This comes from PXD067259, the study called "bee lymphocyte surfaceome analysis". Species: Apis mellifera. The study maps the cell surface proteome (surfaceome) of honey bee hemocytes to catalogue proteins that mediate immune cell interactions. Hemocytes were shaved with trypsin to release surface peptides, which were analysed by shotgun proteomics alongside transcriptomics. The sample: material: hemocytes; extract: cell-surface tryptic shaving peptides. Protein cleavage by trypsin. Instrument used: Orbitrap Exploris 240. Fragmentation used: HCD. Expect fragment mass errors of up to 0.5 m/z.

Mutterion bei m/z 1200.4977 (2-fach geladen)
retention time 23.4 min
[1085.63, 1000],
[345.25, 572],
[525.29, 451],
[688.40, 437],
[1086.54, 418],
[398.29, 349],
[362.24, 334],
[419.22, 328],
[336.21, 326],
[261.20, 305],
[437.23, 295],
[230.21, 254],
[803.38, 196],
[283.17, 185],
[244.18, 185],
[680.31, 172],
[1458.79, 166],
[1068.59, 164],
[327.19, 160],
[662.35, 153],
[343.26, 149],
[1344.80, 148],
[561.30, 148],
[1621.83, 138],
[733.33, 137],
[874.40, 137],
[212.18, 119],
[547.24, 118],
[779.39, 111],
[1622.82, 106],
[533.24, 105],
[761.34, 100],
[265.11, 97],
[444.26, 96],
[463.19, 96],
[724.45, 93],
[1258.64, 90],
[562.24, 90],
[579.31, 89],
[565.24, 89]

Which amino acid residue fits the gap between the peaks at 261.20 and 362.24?
The peaks are 101.04 apart, matching threonine (T) with residue mass 101.05.

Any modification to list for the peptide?
No, none.

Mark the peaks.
{"y9": 1085.63, "y3-NH3": 345.25, "y4": 525.29, "y5": 688.40, "y9 13C": 1086.54, "y3": 362.24, "b4-H2O": 419.22, "b3": 336.21, "y2": 261.20, "b4": 437.23, "y6": 803.38, "y2-NH3": 244.18, "b6": 680.31, "y13": 1458.79, "y9-NH3": 1068.59, "b6-H2O": 662.35, "y12": 1344.80, "y14": 1621.83, "y7": 874.40, "b5-H2O": 547.24, "b7": 779.39, "y14 13C": 1622.82, "b7-H2O": 761.34, "b5": 565.24}

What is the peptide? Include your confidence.
DGYTQDVYNSGDPNADYYTNK, 99%

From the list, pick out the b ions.
b3, b4, b5, b6 and b7.

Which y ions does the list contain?
y2, y3, y4, y5, y6, y7, y9, y12, y13 and y14.